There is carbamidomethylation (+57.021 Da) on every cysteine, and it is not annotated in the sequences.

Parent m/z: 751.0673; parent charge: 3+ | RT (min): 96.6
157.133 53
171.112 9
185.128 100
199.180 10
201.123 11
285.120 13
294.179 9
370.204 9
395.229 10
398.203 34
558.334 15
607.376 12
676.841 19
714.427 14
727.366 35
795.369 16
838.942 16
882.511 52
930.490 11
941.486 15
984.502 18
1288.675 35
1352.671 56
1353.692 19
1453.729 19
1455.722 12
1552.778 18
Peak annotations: 294.179 [y2+], 395.229 [y3+], 607.376 [y5+], 1352.671 [y11+], 676.841 [y11++], 1453.729 [y12+], 727.366 [y12++], 1552.778 [y13+], 984.502 [y18++], 185.128 [b2+], 1288.675 [y11-CH4SO+], 157.133 [a2+], 171.112 [int AV], 201.123 [int VT]
Best candidate: LAVSGGTIVTPEM[+15.9949]EKDVITFK
Chance of being right: 90%
Close rivals: n/a
Formula: C100H167N23O33S
Theoretical neutral mass: 2250.1817 Da
Precursor error: -0.7 ppm
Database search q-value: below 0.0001
Protein match: Guanine deaminase (CHLRE_03g145267v5, A0A2K3DVB1)
Organism: Chlamydomonas reinhardtii
Stretches of unproven order: L1-A2, S4-I8, P11-D16, V17-I18, F20-K21

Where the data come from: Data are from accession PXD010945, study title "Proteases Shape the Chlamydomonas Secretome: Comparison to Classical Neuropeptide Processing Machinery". The sample was taken from Chlamydomonas reinhardtii. Experimental condition: material: soluble secretome of mating gametes; extract: SDS-PAGE gel slice, tryptic digest. Peptides were generated by digestion with trypsin. The instrument used was Orbitrap Fusion.